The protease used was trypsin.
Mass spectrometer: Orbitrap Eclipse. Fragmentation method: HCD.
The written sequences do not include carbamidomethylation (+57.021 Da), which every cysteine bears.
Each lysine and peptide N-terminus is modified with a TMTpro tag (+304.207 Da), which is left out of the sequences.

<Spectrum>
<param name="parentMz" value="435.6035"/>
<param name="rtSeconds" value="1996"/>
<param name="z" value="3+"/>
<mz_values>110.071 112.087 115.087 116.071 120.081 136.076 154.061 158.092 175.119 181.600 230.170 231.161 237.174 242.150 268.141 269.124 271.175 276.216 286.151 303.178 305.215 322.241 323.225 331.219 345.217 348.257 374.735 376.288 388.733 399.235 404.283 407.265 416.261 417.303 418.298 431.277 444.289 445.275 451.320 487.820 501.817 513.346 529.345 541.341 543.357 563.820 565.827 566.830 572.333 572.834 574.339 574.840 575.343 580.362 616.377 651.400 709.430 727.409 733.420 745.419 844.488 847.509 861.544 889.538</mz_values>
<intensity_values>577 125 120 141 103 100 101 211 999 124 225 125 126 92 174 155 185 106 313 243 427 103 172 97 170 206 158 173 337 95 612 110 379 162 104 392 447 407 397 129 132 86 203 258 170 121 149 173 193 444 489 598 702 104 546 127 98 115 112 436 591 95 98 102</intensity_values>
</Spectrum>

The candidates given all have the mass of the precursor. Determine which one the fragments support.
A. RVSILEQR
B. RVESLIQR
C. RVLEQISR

Chosen: B (RVESLIQR).

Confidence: very high, 99%
Marked peaks: {"112.087": "imm(R-NH3)", "158.092": "y1-NH3", "175.119": "y1", "231.161": "b1(2+)", "286.151": "y2-NH3", "303.178": "y2", "305.215": "intact tag", "345.217": "b3(2+)", "388.733": "b4(2+)", "399.235": "y3-NH3", "416.261": "y3", "445.275": "b5(2+)", "501.817": "b6(2+)", "529.345": "y4", "543.357": "b2-NH3", "616.377": "y5", "727.409": "y6-H2O", "745.419": "y6", "844.488": "y7", "861.544": "a5", "889.538": "b5"}